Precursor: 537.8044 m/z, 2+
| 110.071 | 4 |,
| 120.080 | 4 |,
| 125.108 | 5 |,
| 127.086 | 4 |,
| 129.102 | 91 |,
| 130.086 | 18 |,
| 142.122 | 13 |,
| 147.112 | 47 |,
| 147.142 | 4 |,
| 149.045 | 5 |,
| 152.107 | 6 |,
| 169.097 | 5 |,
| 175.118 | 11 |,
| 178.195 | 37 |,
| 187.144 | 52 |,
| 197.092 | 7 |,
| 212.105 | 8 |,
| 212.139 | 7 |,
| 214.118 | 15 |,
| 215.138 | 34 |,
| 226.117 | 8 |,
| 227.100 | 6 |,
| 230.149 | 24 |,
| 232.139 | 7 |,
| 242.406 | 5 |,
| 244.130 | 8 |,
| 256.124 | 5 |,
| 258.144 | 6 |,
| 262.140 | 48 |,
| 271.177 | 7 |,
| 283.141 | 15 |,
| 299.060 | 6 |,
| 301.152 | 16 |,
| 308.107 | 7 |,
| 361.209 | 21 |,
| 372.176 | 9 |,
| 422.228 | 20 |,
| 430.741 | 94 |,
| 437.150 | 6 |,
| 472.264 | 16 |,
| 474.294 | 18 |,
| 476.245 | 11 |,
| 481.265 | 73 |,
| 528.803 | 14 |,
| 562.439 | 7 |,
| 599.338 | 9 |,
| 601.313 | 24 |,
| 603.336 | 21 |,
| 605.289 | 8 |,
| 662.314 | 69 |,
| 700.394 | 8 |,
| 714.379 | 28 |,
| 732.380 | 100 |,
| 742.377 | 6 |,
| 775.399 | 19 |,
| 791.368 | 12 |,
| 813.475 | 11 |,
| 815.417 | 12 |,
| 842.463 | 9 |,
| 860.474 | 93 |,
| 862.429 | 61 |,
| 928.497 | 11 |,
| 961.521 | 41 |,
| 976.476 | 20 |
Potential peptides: {"LTKEEIVDK": "very strong, 99%"}
Modifications: none
Formula: C47H83N11O17
Monoisotopic mass: 1073.5968 Da
Precursor mass error: -2.4 ppm
Share of listed intensity explained: 63%
Protein match: Calumenin (CALU, O43852)
Location: 285-293
Precursor neutral mass: 1073.594 Da
Interpreted peaks:
| 110.071 | 4 | <unassigned>,
| 120.080 | 4 | <unassigned>,
| 125.108 | 5 | <unassigned>,
| 127.086 | 4 | <unassigned>,
| 129.102 | 91 | <y1-H2O>,
| 130.086 | 18 | <y1-NH3>,
| 142.122 | 13 | <unassigned>,
| 147.112 | 47 | <y1>,
| 147.142 | 4 | <unassigned>,
| 149.045 | 5 | <unassigned>,
| 152.107 | 6 | <unassigned>,
| 169.097 | 5 | <unassigned>,
| 175.118 | 11 | <unassigned>,
| 178.195 | 37 | <unassigned>,
| 187.144 | 52 | <a2>,
| 197.092 | 7 | <unassigned>,
| 212.105 | 8 | <unassigned>,
| 212.139 | 7 | <internal TK-H2O>,
| 214.118 | 15 | <unassigned>,
| 215.138 | 34 | <b2>,
| 226.117 | 8 | <unassigned>,
| 227.100 | 6 | <unassigned>,
| 230.149 | 24 | <internal TK>,
| 232.139 | 7 | <unassigned>,
| 242.406 | 5 | <unassigned>,
| 244.130 | 8 | <y2-H2O>,
| 256.124 | 5 | <unassigned>,
| 258.144 | 6 | <internal KE>,
| 262.140 | 48 | <y2>,
| 271.177 | 7 | <unassigned>,
| 283.141 | 15 | <unassigned>,
| 299.060 | 6 | <unassigned>,
| 301.152 | 16 | <unassigned>,
| 308.107 | 7 | <unassigned>,
| 361.209 | 21 | <y3>,
| 372.176 | 9 | <internal EEI>,
| 422.228 | 20 | <y7-NH3++>,
| 430.741 | 94 | <y7++>,
| 437.150 | 6 | <unassigned>,
| 472.264 | 16 | <y8-H2O++>,
| 474.294 | 18 | <y4>,
| 476.245 | 11 | <unassigned>,
| 481.265 | 73 | <y8++>,
| 528.803 | 14 | <prec-H2O++>,
| 562.439 | 7 | <unassigned>,
| 599.338 | 9 | <unassigned>,
| 601.313 | 24 | <unassigned>,
| 603.336 | 21 | <y5>,
| 605.289 | 8 | <unassigned>,
| 662.314 | 69 | <unassigned>,
| 700.394 | 8 | <unassigned>,
| 714.379 | 28 | <unassigned>,
| 732.380 | 100 | <y6>,
| 742.377 | 6 | <unassigned>,
| 775.399 | 19 | <unassigned>,
| 791.368 | 12 | <unassigned>,
| 813.475 | 11 | <b7>,
| 815.417 | 12 | <unassigned>,
| 842.463 | 9 | <y7-H2O>,
| 860.474 | 93 | <y7>,
| 862.429 | 61 | <unassigned>,
| 928.497 | 11 | <b8>,
| 961.521 | 41 | <y8>,
| 976.476 | 20 | <unassigned>

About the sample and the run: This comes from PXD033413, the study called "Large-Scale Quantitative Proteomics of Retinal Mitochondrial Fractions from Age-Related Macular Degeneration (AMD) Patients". Organism(s): Homo sapiens. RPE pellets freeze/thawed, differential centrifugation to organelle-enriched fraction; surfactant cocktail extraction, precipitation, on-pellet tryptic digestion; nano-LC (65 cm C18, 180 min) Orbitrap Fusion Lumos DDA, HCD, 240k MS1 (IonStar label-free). Sample details: material: retinal pigment epithelium, organelle-enriched fraction; clinical group: no AMD (Minnesota Grading System stage 1). The proteins were cleaved with trypsin. Analysis was carried out on Orbitrap Fusion Lumos.